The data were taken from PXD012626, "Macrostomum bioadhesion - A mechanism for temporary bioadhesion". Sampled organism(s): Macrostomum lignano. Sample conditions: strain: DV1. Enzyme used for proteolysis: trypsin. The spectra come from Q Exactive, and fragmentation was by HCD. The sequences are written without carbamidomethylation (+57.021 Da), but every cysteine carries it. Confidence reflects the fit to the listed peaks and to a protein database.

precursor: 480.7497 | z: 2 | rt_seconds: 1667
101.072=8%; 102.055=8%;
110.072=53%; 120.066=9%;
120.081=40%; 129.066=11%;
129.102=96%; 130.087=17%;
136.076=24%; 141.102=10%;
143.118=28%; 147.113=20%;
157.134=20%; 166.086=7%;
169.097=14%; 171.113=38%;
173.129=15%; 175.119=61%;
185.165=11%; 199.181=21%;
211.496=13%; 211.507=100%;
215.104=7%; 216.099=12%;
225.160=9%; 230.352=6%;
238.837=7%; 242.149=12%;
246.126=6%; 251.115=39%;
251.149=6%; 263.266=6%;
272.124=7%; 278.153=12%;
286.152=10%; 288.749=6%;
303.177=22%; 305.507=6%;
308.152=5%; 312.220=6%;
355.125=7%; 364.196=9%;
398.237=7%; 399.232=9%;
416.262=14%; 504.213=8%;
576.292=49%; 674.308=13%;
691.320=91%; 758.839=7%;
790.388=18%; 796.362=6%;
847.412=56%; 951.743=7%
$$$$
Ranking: {"LGVDCLQR": "confident"}
Monoisotopic mass: 959.4859 Da
Explained intensity: 37%
Backbone bonds with an ion: 7 of 7
Precursor neutral mass: 959.485 Da
Order taken from the database: none
Fragment annotation: 101.072 immonium Q, 143.118 a2, 171.113 b2, 175.119 y1, 272.124 internal-GVD, 286.152 y2-NH3, 303.177 y2, 399.232 y3-NH3, 416.262 y3, 576.292 y4, 691.320 y5, 790.388 y6, 847.412 y7